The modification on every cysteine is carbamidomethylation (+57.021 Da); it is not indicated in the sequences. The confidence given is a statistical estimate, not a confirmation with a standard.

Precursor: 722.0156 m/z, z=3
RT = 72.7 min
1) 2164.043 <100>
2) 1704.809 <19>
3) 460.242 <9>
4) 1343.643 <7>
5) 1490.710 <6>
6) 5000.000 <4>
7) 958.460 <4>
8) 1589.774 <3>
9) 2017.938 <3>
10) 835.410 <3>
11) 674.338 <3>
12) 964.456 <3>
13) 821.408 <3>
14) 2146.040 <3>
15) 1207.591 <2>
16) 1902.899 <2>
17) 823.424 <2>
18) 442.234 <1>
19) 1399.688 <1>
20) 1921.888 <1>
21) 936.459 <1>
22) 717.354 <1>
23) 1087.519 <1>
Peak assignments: 460.24 is y4, 674.34 is y6 +VD, 821.41 is y7 +F, 958.46 is y8 +H, 1087.52 is y9 +E, 835.41 is b7, 964.46 is b8 +E, 1343.64 is b11 +IEH, 1490.71 is b12 +F, 1589.77 is b13 +V, 1704.81 is b14 +D, 1902.90 is b16 +PT, 2017.94 is b17 +D, 442.23 is y4-H2O, 936.46 is a8, 2164.04 is precursor
Best match: VREFTMAEIEHFVDPTDK
Est. probability: 99%
Modified residues: none
Chemical formula: C96H146N24O31S
Intensity explained: 92%
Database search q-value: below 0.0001

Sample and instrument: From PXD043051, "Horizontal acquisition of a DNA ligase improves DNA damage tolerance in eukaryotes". The sample was prepared from Adineta vaga. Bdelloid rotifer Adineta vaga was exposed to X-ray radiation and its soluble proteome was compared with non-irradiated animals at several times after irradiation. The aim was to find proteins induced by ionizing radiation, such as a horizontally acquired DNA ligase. Conditions of this sample: material: whole animal soluble protein extract. The enzyme used for digestion was trypsin. The instrument used was timsTOF Pro.